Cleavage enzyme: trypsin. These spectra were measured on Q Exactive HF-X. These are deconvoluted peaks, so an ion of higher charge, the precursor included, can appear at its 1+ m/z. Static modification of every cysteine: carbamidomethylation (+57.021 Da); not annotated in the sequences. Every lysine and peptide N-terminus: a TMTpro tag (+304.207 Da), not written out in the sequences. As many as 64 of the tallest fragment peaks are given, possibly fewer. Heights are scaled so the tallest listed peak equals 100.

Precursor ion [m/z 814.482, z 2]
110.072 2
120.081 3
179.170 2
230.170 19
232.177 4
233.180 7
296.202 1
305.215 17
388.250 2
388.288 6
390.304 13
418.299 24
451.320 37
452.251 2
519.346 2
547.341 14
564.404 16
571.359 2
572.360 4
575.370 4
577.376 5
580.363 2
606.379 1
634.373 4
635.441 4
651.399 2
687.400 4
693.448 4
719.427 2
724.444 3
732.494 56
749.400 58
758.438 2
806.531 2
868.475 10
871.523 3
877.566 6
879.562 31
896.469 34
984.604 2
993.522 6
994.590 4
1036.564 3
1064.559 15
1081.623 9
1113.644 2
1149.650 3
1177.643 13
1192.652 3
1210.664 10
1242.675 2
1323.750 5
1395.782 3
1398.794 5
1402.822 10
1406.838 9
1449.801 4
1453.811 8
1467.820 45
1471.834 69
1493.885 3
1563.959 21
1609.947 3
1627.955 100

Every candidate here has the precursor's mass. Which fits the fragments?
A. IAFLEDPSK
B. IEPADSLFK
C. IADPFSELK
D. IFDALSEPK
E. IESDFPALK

E. For the b and y ions, the match counts are 4 for A, 6 for B, 7 for C, 4 for D and 16 for E.

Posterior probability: 99%
Ions assigned: immonium F 120.081, whole tag 305.215, a1 390.304, b1 418.299, y1 451.320, a2 519.346, b2 547.341, y2 564.404, a3 606.379, b3 634.373, y3 635.441, y4 732.494, b4 749.400, a5 868.475, y5 879.562, b5 896.469, b6 993.522, y6 994.590, a7 1036.564, b7 1064.559, y7 1081.623, a8 1149.650, b8 1177.643, y8-18 1192.652, y8 1210.664, prec 1627.955